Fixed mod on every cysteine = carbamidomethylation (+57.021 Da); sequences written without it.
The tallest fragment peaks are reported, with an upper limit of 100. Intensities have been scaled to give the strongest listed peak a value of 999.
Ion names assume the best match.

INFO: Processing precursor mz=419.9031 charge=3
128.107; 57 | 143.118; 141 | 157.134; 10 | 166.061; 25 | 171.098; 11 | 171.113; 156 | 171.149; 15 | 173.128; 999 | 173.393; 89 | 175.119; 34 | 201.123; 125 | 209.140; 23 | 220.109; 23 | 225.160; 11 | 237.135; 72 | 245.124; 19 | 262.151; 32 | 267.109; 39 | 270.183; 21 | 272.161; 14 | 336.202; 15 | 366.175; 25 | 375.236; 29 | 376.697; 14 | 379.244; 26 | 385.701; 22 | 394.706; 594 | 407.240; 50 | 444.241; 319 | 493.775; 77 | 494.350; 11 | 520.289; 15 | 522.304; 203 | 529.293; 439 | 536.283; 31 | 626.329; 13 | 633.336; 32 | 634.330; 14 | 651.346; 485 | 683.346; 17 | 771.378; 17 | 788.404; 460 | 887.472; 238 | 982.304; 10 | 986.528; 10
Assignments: 143.118 internal AV-CO, 171.113 internal AV, 173.128 a2, 175.119 y1, 201.123 b2, 209.140 internal VH-CO, 237.135 internal VH, 245.124 y2-NH3, 262.151 y2, 267.109 internal HE, 270.183 internal AVV, 272.161 b3, 336.202 internal VVH, 366.175 internal VHE, 375.236 y3, 385.701 y6-H2O 2+, 394.706 y6 2+, 407.240 internal AVVH, 444.241 y7 2+, 493.775 y8 2+, 520.289 y9-H2O 2+, 522.304 y4, 529.293 y9 2+, 633.336 y5-H2O, 651.346 y5, 771.378 y6-NH3, 788.404 y6, 887.472 y7
Plausible peptides:
#1 SIAVVHEFLSR	0.99
Modifications: none; Theoretical neutral mass: 1256.6877 Da; Precursor mass error: -0.2 ppm; Cleavages seen: 9 of 10; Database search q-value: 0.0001; Taxon: Ferrimicrobium acidiphilum

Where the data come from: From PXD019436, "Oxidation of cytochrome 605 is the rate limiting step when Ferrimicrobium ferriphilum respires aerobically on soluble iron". Sample organism: Ferrimicrobium acidiphilum DSM 19497. Protease used: trypsin. The measurements used Orbitrap Fusion as the mass spectrometer and HCD for fragmentation.